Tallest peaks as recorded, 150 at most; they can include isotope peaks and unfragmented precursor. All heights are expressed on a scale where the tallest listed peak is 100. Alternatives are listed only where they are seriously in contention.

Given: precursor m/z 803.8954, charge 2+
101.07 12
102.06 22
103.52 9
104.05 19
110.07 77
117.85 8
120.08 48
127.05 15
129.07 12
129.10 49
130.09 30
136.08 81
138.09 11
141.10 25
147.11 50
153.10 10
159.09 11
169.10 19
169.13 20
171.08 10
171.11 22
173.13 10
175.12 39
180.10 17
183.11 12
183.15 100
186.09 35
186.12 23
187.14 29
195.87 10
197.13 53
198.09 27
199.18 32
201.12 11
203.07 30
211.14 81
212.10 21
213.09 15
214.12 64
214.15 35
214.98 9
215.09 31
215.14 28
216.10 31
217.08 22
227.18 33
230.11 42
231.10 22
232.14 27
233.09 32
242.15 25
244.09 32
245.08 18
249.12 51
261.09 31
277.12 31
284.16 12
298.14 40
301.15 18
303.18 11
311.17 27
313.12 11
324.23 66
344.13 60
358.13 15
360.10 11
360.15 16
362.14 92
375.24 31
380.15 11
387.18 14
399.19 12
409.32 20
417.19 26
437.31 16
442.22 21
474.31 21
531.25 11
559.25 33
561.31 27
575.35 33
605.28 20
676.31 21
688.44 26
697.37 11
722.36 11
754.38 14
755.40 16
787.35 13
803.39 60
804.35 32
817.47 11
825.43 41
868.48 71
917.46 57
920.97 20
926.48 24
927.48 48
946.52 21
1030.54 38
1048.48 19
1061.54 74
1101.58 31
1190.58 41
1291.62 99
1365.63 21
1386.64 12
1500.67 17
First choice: DSLTEDEELTVLSR (99%)
PTMs: none | Calculated mass: 1605.7734 Da | Precursor mass error: +1.8 ppm | Bonds covered: 11 of 13 | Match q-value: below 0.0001 | Source protein: Uncharacterized protein YqeY (yqeY, P54464) | Taxon: Bacillus subtilis | Observed mass: 1605.776 Da | Order not fixed by the main ion series: D1-S2, L12-S13
Fragment assignments: immonium E (102.06); y1+ (175.12); b2+ (203.07); b3-H2O+ (298.14); y3+ (375.24); b4-H2O+ (399.19); y4+ (474.31); y5+ (575.35); y6+ (688.44); y7+ (817.47); y8+ (946.52); y9+ (1061.54); y10+ (1190.58); y11+ (1291.62)

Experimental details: Organism(s): Bacillus subtilis subsp. subtilis str. 168. B. subtilis 168 cells crosslinked in cell with DSSO or untreated, lysed, native size-exclusion co-fractionation, trypsin digestion, C18 cleanup; label-free LC-MS/MS on Q Exactive HF with Ultimate 3000, 90 min gradient; MaxQuant peak lists. Experimental condition: strain: 168. Peptides were produced with trypsin as the protease.